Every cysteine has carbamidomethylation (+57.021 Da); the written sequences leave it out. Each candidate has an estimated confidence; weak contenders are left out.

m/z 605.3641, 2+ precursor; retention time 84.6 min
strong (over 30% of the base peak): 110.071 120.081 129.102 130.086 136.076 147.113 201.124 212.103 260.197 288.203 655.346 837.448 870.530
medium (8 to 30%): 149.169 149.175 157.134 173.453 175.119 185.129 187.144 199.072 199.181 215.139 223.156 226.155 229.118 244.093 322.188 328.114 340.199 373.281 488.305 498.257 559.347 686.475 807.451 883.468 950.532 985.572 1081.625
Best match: KPNPTLADLLK 0.99
Calculated mass: 1208.7129 Da
Explained intensity: 48%
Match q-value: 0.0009
Protein match: Fructose-bisphosphate aldolase class 1 (fda, Q8RGH3)
Protein's organism: Fusobacterium nucleatum
Neutral mass: 1208.714 Da
Order taken from the database: P4-L6
Fragment annotation: y1-18 = 129.102; y1-17 = 130.086; y1 = 147.113; b2 = 226.155; y2 = 260.197; b3-18 = 322.188; b3 = 340.199; y3 = 373.281; y4 = 488.305; int. PTLAD = 498.257; y5 = 559.347; b8 = 837.448; y8 = 870.530; b9 = 950.532; y10 = 1081.625

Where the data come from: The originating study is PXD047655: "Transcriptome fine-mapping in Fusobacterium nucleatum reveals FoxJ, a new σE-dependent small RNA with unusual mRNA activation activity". The sample was obtained from Fusobacterium nucleatum subsp. nucleatum ATCC 23726. Conditions of this sample: strain: ATCC 23726; material: cells; genome: NZ_CP028109.1. Digestion protease: trypsin. Which instrument and fragmentation? Orbitrap Fusion and HCD.